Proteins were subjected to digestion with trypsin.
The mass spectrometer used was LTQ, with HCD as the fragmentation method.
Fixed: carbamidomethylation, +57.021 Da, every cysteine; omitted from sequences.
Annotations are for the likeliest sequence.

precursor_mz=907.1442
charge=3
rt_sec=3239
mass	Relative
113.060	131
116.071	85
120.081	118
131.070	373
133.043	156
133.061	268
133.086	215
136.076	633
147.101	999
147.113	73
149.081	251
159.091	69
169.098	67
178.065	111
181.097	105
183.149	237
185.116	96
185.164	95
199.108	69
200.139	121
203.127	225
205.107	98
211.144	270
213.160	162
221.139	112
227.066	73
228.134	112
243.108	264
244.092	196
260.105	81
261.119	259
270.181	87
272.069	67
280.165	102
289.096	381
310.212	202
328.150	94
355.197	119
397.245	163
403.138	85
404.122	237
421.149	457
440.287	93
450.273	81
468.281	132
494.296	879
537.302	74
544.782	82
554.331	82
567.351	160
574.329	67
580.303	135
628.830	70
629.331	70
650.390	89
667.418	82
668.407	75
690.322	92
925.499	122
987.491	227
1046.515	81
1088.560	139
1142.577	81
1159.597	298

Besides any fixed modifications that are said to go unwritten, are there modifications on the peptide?
None to report.

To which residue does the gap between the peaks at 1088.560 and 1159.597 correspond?
The two peaks differ by 71.037; this matches alanine (A), residue mass 71.037.

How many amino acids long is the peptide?
Number of residues: 24.

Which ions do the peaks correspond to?
133.061: y1+
261.119: y2+
421.149: y3+
690.322: y6+
987.491: y9+
213.160: b2+
440.287: b4+
554.331: b5+
667.418: b6+
925.499: b8+
1088.560: b9+
1159.597: b10+
243.108: y2-H2O+
244.092: y2-NH3+
403.138: y3-H2O+
404.122: y3-NH3+
537.302: b5-NH3+
650.390: b6-NH3+
1142.577: b10-NH3+
185.164: a2+
270.181: int(VGL)
310.212: int(PIV)
355.197: int(PTVG)
468.281: int(PTVGL)
567.351: int(PTVGLV)
133.043: imm(C(cam))
136.076: imm(Y)

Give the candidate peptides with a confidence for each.
VLINNIEEYAPIVYTPTVGLVCQN (prob. 0.99)